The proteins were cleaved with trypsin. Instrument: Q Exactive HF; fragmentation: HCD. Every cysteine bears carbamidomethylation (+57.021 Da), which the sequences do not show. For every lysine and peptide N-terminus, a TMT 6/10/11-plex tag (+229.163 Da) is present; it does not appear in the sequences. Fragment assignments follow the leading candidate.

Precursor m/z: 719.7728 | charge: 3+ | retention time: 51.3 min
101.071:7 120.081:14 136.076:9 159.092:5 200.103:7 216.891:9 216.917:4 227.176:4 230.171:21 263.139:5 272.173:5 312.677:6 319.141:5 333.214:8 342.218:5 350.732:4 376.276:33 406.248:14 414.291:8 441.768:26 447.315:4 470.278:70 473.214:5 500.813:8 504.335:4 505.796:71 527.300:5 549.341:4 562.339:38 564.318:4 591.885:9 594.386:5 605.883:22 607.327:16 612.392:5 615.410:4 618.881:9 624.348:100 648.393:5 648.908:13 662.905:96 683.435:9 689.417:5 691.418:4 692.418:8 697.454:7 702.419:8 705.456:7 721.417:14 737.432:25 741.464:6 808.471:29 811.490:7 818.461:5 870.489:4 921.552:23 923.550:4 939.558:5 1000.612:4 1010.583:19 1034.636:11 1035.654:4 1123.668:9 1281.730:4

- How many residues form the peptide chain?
  20 residues long.

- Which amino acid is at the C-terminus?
  Arginine, i.e. R.

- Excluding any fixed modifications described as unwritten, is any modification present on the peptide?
  No modifications to list.

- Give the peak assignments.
  272.173,y2
527.300,y5
624.348,y6
312.677,y6^2+
737.432,y7
808.471,y8
921.552,y9
1034.636,y10
414.291,b2
612.392,b4
683.435,b5
811.490,b6
939.558,b8
1010.583,b9
1123.668,b10
607.327,y6-NH3
594.386,b4-H2O
200.103,internal AGA
101.071,Q immonium
230.171,tag ion

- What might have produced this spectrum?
  ALPTAQAGALLLALPPASPR
Estimated confidence: near certain
Other possibilities: -

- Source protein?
  Immunity-related GTPase Q (Irgq, A0ABK0M2S5), residues 529 to 548.

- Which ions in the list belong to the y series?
  y2, y5, y6, y7, y8, y9 and y10.

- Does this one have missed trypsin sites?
  Count: 0.